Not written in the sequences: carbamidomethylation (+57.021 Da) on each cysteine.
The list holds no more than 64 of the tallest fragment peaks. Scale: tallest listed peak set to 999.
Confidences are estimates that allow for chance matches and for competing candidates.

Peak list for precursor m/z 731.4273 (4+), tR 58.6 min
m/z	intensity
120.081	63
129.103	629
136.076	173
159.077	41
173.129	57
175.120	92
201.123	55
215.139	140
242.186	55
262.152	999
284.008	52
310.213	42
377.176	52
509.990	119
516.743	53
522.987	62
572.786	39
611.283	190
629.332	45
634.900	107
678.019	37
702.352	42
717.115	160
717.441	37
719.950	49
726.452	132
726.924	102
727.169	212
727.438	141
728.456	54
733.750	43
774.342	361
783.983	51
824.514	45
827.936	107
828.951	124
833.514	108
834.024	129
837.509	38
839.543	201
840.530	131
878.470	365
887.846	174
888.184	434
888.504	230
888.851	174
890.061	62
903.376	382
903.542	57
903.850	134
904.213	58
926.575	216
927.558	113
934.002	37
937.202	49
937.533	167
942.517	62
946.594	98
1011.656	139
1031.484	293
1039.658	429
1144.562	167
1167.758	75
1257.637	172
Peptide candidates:
1. ITLLREISLKTGIQVLLKEYSFDSR (99%)
Share of listed intensity explained: 73%
Backbone bonds with an ion: 19 of 24
Species: Homo sapiens
Order not shown by the fragments: L3-E6, G12-I13, S21-F22
Peak identities: 120.081: F immonium | 136.076: Y immonium | 159.077: internal-TG | 173.129: internal-IS-CO | 175.120: y1 | 201.123: internal-IS | 215.139: b2 | 242.186: internal-LK | 262.152: y2 | 310.213: b3-H2O | 377.176: y3 | 522.987: b14+++ | 572.786: y9++ | 611.283: y5 | 629.332: y10++ | 634.900: b11++ | 717.115: b19+++ | 719.950: b13++ | 726.452: b6 | 726.924: parent-H2O++++ | 727.169: parent-NH3++++ | 774.342: y6 | 783.983: b14++ | 824.514: b15-H2O++ | 827.936: y14++ | 833.514: b15++ | 839.543: b7 | 878.470: y15++ | 887.846: b23+++ | 888.184: b23+++ M+1 | 890.061: b16++ | 903.376: y7 | 926.575: b8 | 934.002: y16-NH3++ | 937.202: y24+++ | 942.517: y16++ | 946.594: b17++ | 1011.656: a9 | 1031.484: y8 | 1039.658: b9 | 1144.562: y9 | 1167.758: b10 | 1257.637: y10

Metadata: The sample originates from Homo sapiens. Enzymatic digestion was performed using trypsin. Method used for fragmentation: HCD.